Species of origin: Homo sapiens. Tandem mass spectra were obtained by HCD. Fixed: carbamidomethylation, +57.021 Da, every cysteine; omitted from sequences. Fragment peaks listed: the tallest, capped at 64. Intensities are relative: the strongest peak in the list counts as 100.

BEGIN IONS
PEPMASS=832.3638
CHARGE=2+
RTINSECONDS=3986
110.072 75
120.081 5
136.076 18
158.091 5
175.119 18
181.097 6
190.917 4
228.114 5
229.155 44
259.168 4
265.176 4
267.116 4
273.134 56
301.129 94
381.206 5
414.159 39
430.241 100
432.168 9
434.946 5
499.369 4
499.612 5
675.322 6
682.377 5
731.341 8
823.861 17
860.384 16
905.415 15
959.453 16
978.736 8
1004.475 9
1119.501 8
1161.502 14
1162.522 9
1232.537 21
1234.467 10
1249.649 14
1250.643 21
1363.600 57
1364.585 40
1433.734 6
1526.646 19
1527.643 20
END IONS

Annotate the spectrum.
110.072 = H immonium, 136.076 = Y immonium, 158.091 = y(1)-17, 175.119 = y(1), 273.134 = a(2), 301.129 = b(2), 414.159 = b(3)-18, 430.241 = y(4), 432.168 = b(3), 731.341 = y(6), 823.861 = precursor-17^2+, 860.384 = y(7), 959.453 = y(8), 1161.502 = y(10), 1232.537 = y(11), 1234.467 = b(10), 1363.600 = y(12), 1526.646 = y(13), 1527.643 = y(13) M+1

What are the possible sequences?
HYMASDVEWDPTGR
Probability correct: 0.99